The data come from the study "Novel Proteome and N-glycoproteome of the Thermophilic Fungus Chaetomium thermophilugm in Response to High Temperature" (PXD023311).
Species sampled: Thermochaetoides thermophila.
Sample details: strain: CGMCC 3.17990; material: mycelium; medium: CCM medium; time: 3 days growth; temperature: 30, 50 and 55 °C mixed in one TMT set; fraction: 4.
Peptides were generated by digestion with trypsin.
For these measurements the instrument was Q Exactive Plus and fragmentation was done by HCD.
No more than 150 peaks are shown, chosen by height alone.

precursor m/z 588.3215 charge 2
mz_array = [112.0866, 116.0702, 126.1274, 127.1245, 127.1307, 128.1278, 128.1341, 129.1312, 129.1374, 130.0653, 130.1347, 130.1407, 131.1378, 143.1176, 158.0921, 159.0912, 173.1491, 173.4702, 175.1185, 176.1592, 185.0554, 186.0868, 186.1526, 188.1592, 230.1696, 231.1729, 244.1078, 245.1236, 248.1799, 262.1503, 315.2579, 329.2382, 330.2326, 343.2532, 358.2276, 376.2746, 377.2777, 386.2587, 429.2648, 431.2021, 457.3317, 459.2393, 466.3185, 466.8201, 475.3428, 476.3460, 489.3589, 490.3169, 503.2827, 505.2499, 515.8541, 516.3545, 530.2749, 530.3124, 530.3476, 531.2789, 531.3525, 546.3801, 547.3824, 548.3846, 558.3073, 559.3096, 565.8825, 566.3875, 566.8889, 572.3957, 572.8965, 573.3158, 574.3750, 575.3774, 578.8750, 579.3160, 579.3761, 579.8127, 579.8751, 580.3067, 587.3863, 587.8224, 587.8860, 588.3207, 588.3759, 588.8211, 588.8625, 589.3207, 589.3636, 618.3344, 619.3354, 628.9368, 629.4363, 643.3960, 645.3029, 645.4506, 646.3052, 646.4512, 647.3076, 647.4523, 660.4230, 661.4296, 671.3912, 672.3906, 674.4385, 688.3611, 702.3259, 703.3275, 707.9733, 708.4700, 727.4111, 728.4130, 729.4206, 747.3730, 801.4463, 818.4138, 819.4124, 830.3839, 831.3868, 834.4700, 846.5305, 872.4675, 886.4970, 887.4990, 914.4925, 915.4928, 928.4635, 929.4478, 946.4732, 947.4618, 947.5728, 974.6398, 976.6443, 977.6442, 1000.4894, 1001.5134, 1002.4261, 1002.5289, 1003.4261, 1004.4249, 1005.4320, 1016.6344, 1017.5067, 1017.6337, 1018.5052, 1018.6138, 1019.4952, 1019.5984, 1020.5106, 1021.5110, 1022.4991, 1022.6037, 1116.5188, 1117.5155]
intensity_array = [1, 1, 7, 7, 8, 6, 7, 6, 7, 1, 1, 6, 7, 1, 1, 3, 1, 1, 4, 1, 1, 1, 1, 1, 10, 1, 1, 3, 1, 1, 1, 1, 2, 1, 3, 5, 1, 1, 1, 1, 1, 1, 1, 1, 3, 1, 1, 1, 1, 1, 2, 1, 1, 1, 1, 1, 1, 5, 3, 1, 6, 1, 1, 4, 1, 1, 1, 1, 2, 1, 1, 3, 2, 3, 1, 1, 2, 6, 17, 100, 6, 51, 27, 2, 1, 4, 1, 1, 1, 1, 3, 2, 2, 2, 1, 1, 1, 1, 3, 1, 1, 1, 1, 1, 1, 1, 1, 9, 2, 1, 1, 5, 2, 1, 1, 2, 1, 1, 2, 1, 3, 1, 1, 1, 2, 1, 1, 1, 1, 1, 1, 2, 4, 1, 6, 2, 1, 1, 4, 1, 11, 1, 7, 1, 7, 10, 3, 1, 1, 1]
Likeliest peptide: (tmt)-QAELGWSR (prob. 99%)
Formula: C49[13C]4H83N14[15N]O15
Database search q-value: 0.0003
Protein: EDC4-like protein pdc1 beta-propeller domain-containing protein (CTHT_0007720, G0RYS4)
Residues: 972-979
Neutral mass: 1174.628 Da
Peak assignments: 175.1185 = y1; 262.1503 = y2; 505.2499 = y4; 618.3344 = y5; 747.3730 = y6; 818.4138 = y7; 358.2276 = b1; 429.2648 = b2; 558.3073 = b3; 671.3912 = b4; 728.4130 = b5; 914.4925 = b6; 1001.5134 = b7; 158.0921 = y1-NH3; 245.1236 = y2-NH3; 431.2021 = y3-NH3; 330.2326 = a1; 530.3124 = a3; 643.3960 = a4; 886.4970 = a6; 579.3160 = prec-H2O(2+); 579.8127 = prec-NH3(2+); 588.3207 = prec(2+); 112.0866 = imm(R-NH3); 159.0912 = imm(W); 230.1696 = whole tag; 126.1274 = reporter ion; 127.1245 = reporter ion; 127.1307 = reporter ion; 128.1278 = reporter ion; 128.1341 = reporter ion; 129.1312 = reporter ion; 129.1374 = reporter ion; 130.1347 = reporter ion; 130.1407 = reporter ion; 131.1378 = reporter ion; 231.1729 = whole tag M+1; 559.3096 = b3 M+1; 588.8211 = prec(2+) M+1; 589.3207 = prec(2+) M+2; 619.3354 = y5 M+1; 672.3906 = b4 M+1; 729.4206 = b5 M+1; 819.4124 = y7 M+1; 887.4990 = a6 M+1; 915.4928 = b6 M+1